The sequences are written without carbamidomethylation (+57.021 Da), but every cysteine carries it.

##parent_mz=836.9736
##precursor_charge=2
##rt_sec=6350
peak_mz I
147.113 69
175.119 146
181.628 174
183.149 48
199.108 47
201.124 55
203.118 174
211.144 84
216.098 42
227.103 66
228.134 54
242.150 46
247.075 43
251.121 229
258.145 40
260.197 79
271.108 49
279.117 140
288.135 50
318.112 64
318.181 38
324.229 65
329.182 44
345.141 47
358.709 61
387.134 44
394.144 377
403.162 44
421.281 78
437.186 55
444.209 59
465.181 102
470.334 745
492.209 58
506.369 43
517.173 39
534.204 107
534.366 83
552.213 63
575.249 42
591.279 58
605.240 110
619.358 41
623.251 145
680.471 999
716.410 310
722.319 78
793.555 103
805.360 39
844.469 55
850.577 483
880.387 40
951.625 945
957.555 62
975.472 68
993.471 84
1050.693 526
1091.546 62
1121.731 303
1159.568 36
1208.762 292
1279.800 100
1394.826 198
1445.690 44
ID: FMDASAVTGIPLPLIK [99%]
Formula: C78H129N17O21S; Calculated monoisotopic mass: 1671.9270 Da; Share of listed intensity explained: 78%; Bond coverage: 12 of 15; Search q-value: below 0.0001; Measured neutral mass: 1671.933 Da; Stretches of unproven order: F1-M2, P11-L12, P13-L14
Explained peaks: 147.113 [y1]; 183.149 [int(IP-CO)]; 201.124 [int(VT)]; 211.144 [int(IP)]; 247.075 [int(MD)]; 251.121 [a2]; 258.145 [int(SAV)]; 260.197 [y2]; 279.117 [b2]; 318.112 [int(MDA)]; 324.229 [int(IPL)]; 329.182 [int(ASAV)]; 345.141 [int(DASA)]; 394.144 [b3]; 421.281 [int(IPLP)]; 437.186 [a4]; 465.181 [b4]; 470.334 [y4]; 534.204 [b5-H2O]; 534.366 [int(PLPLI)]; 552.213 [b5]; 605.240 [b6-H2O]; 623.251 [b6]; 680.471 [y6]; 722.319 [b7]; 793.555 [y7]; 805.360 [b8-H2O]; 850.577 [y8]; 880.387 [b9]; 951.625 [y9]; 993.471 [b10]; 1050.693 [y10]; 1121.731 [y11]; 1208.762 [y12]; 1279.800 [y13]; 1394.826 [y14]

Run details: The sample originates from Cricetulus griseus. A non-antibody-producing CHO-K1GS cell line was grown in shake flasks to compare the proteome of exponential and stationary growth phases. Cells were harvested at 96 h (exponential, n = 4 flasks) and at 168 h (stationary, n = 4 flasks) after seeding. The sample: strain: CHO-K1GS (non-antibody producing); material: cell pellet; medium: CD FortiCHO with 4 mM L-glutamine; treatment: cycloheximide before harvest; dose: 100 µg/ml for 5 min; time: 96 h (exponential phase). Proteins were cut into peptides with trypsin. MS instrument: Orbitrap Eclipse | fragmentation: HCD.